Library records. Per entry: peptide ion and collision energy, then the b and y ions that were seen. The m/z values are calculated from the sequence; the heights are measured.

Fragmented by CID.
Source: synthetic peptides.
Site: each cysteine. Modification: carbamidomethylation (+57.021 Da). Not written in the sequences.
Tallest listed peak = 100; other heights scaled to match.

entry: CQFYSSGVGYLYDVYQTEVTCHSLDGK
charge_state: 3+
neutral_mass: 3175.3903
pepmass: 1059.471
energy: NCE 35
[436.165, 13] b_3
[519.277, 2] y_5
[573.266, 2] y_10++
[599.228, 5] b_4
[623.790, 2] y_11++
[656.336, 3] y_6
[686.260, 5] b_5
[687.820, 4] y_12++
[769.351, 7] y_13++
[773.292, 3] b_6
[816.367, 4] y_7
[818.885, 5] y_14++
[830.314, 4] b_7
[876.399, 10] y_15++
[917.415, 11] y_8
[929.382, 10] b_8
[957.931, 20] y_16++
[986.404, 9] b_9
[1014.473, 21] y_17++
[1016.483, 14] y_9
[1096.004, 22] y_18++
[1124.515, 100] y_19++
[1145.526, 4] y_10
[1149.467, 4] b_10
[1174.049, 19] y_20++
[1202.560, 43] y_21++
[1246.573, 52] y_11
[1262.551, 6] b_11
[1289.592, 95] y_23++
[1329.567, 4] b_22++
[1371.124, 76] y_24++
[1373.083, 5] b_23++
[1374.632, 4] y_12
[1425.614, 3] b_12
[1429.625, 2] b_24++
[1444.658, 89] y_25++
[1487.139, 4] b_25++
[1508.687, 2] y_26++
[1515.650, 2] b_26++
[1537.695, 5] y_13
[1540.641, 2] b_13
[1636.764, 3] y_14
[1914.854, 1] y_16
$$$$

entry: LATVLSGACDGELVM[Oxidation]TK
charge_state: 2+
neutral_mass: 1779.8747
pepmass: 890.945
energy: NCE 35
[286.176, 3] b_3
[385.245, 7] b_4
[395.196, 31] y_3
[454.723, 7] y_8++
[494.264, 10] y_4
[498.329, 7] b_5
[534.739, 1] y_9++
[585.361, 9] b_6
[598.768, 7] y_11++
[607.348, 18] y_5
[642.382, 15] b_7
[698.826, 9] y_13++
[713.419, 10] b_8
[736.391, 7] y_6
[748.360, 12] y_14++
[793.412, 25] y_7
[798.884, 42] y_15++
[834.403, 18] y_16++
[873.450, 100] b_9
[908.439, 11] y_8
[988.477, 15] b_10
[1045.498, 2] b_11
[1068.470, 24] y_9
[1139.507, 16] y_10
[1174.541, 11] b_12
[1196.529, 36] y_11
[1283.561, 40] y_12
[1287.625, 10] b_13
[1386.693, 11] b_14
[1396.645, 12] y_13
[1495.713, 2] y_14
[1533.729, 10] b_15
[1634.776, 5] b_16
$$$$

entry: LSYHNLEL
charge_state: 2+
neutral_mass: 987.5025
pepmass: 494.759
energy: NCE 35
[201.123, 13] b_2
[251.126, 4] b_4++
[261.145, 2] y_2
[364.187, 6] b_3
[364.690, 4] b_6++
[374.229, 17] y_3
[394.701, 5] y_6++
[429.211, 100] b_7++
[438.217, 40] y_7++
[615.289, 15] b_5
[728.373, 12] b_6
[788.394, 5] y_6
[857.415, 14] b_7
[875.426, 2] y_7
$$$$

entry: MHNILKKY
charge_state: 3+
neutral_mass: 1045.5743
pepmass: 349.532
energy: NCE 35
[182.081, 2] y_1
[269.107, 9] b_2
[276.181, 2] y_4++
[310.176, 4] y_2
[332.723, 1] y_5++
[383.150, 2] b_3
[389.745, 18] y_6++
[433.257, 7] b_7++
[438.271, 8] y_3
[458.274, 100] y_7++
[496.234, 7] b_4
[551.355, 3] y_4
$$$$

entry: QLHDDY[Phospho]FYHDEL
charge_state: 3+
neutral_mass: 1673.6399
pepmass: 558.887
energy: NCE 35
[242.150, 3] b_2
[261.145, 5] y_2
[338.650, 1] y_5++
[376.171, 3] y_3
[379.209, 3] b_3
[412.185, 10] y_6++
[426.650, 11] b_6++
[494.236, 11] b_4
[500.184, 19] b_7++
[513.230, 17] y_4
[591.213, 9] y_8++
[609.263, 3] b_5
[648.726, 10] y_9++
[650.245, 6] b_9++
[676.294, 21] y_5
[707.759, 10] b_10++
[717.256, 6] y_10++
[772.280, 100] b_11++
[773.798, 10] y_11++
[823.362, 12] y_6
[852.292, 4] b_6
[1066.392, 1] y_7
[1181.419, 1] y_8
$$$$

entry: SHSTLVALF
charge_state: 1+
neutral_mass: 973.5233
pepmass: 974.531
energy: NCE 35
[449.276, 1] y_4
[526.262, 7] b_5
[625.330, 22] b_6
[696.367, 30] b_7
[809.452, 100] b_8
$$$$